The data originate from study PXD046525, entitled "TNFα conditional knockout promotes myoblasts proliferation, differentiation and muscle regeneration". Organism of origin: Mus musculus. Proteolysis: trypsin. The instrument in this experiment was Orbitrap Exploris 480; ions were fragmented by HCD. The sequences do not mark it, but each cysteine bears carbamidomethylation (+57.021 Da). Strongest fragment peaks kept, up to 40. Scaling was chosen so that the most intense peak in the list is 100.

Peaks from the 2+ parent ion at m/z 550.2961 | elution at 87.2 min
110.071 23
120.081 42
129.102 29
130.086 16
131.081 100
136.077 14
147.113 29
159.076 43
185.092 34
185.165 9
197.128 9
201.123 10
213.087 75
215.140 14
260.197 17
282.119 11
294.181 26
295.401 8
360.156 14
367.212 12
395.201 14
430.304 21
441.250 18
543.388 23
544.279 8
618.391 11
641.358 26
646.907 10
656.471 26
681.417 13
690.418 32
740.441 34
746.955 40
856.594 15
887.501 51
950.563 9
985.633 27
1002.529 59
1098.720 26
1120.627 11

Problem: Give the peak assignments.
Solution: {"147.113": "y1", "294.181": "y2", "441.250": "y3", "740.441": "y6", "887.501": "y7", "1002.529": "y8", "213.087": "b2", "360.156": "b3", "129.102": "y1-H2O", "130.086": "y1-NH3", "185.092": "a2", "201.123": "int(SL)", "120.081": "F immonium"}

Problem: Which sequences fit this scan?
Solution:
1. PDFVSLFFK (confidence 99%)